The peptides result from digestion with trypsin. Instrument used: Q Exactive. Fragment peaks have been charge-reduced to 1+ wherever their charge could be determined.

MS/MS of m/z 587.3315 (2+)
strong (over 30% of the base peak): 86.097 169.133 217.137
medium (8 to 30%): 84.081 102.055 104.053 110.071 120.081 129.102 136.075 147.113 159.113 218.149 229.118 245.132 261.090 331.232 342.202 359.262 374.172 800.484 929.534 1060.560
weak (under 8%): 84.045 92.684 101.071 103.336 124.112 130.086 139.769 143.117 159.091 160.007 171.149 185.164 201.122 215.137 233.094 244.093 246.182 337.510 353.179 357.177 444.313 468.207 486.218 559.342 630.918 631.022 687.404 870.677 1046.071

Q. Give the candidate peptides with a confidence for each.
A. IMELQDILAK
Confidence: secure

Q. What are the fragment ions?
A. 86.097 [Imm-L/I]; 217.137 [a2]; 342.202 [int. DIL]; 129.102 [y1-H2O]; 147.113 [y1]; 929.534 [y8]; 104.053 [Imm-M]; 245.132 [b2]; 84.081 [Imm-K-NH3]; 229.118 [int. DI]; 218.149 [y2]; 374.172 [b3]; 261.090 [int. ME]; 102.055 [Imm-E]; 331.232 [y3]; 1060.560 [y9]; 800.484 [y7]; 687.404 [y6]; 233.094 [int. ME-CO]; 559.342 [y5]; 130.086 [y1-NH3]; 101.071 [Imm-Q]; 84.045 [Imm-E-H2O]; 357.177 [int. LQD]; 244.093 [int. QD]; 201.122 [y2-NH3]; 444.313 [y4]; 486.218 [int. ELQD]

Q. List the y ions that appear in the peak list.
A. y1, y2, y3, y4, y5, y6, y7, y8 and y9.